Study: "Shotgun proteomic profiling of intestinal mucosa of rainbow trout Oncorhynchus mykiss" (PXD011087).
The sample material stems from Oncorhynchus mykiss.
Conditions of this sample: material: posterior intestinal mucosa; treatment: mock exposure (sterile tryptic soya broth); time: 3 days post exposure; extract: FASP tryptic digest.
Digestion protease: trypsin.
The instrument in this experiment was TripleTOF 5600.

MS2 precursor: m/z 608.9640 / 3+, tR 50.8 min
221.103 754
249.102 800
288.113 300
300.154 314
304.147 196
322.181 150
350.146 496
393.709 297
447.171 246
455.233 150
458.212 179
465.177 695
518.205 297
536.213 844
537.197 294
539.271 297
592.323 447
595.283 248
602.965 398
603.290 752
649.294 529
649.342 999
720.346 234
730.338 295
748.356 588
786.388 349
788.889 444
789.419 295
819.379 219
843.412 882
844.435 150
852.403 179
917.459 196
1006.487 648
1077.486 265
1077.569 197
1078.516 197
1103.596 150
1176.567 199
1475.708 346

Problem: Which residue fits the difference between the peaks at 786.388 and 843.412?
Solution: The spacing of 57.024 matches glycine (G), whose residue mass is 57.021.

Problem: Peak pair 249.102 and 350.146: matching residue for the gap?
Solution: A difference of 101.044 is observed; it matches threonine (T), residue mass 101.048.

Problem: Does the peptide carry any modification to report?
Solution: Yes: cyclisation to pyroglutamate on the N-terminus.

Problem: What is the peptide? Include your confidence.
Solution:
#1 [Gln->pyro-Glu]-QHTDALVAYGHGGNVFR (prob. 99%)

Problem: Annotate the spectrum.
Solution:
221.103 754 a2
249.102 800 b2
288.113 300 unknown
300.154 314 int DAL
304.147 196 unknown
322.181 150 unknown
350.146 496 b3
393.709 297 y7^2
447.171 246 b4-H2O
455.233 150 unknown
458.212 179 unknown
465.177 695 b4
518.205 297 b5-H2O
536.213 844 b5
537.197 294 unknown
539.271 297 y10^2
592.323 447 y5
595.283 248 unknown
602.965 398 precursor-H2O^3
603.290 752 precursor-NH3^3
649.294 529 b6
649.342 999 y6
720.346 234 unknown
730.338 295 b7-H2O
748.356 588 b7
786.388 349 y7
788.889 444 y15^2
789.419 295 unknown
819.379 219 unknown
843.412 882 y8
844.435 150 unknown
852.403 179 unknown
917.459 196 unknown
1006.487 648 y9
1077.486 265 unknown
1077.569 197 unknown
1078.516 197 unknown
1103.596 150 unknown
1176.567 199 b11
1475.708 346 unknown

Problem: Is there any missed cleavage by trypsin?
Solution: Missed cleavages: none.